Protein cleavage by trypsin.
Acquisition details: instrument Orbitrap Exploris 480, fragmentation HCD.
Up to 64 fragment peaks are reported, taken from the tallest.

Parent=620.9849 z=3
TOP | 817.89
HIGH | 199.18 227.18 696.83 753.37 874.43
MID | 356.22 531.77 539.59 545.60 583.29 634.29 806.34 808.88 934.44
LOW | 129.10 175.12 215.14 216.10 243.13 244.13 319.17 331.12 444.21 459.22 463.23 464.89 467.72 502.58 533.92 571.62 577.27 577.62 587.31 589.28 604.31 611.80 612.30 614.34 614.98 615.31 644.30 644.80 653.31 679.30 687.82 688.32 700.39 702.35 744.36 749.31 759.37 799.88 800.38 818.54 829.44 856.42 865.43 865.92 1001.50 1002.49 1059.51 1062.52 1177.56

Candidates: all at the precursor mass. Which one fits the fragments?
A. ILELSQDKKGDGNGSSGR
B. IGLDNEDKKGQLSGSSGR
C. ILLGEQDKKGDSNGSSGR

ILELSQDKKGDGNGSSGR, option A.

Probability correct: 99%
What each peak is:
175.12  y1
199.18  a2
215.14  int LE-CO
216.10  int SQ
227.18  b2
243.13  int LE
244.13  int DK
319.17  y3
331.12  int SQD
356.22  b3
444.21  int LSQD
463.23  y5
467.72  y10++
502.58  y15+++
531.77  y11++
545.60  y16+++
577.27  y6
583.29  y17+++
589.28  y12++
614.34  b11++
614.98  precursor-H2O+++
615.31  precursor-NH3+++
634.29  y7
644.30  y13-H2O++
644.80  y13-NH3++
653.31  y13++
687.82  y14-H2O++
688.32  y14-NH3++
696.83  y14++
744.36  y15-H2O++
749.31  y8
753.37  y15++
806.34  y9
808.88  y16-H2O++
817.89  y16++
865.43  y17-H2O++
865.92  y17-NH3++
874.43  y17++
934.44  y10
1062.52  y11
1177.56  y12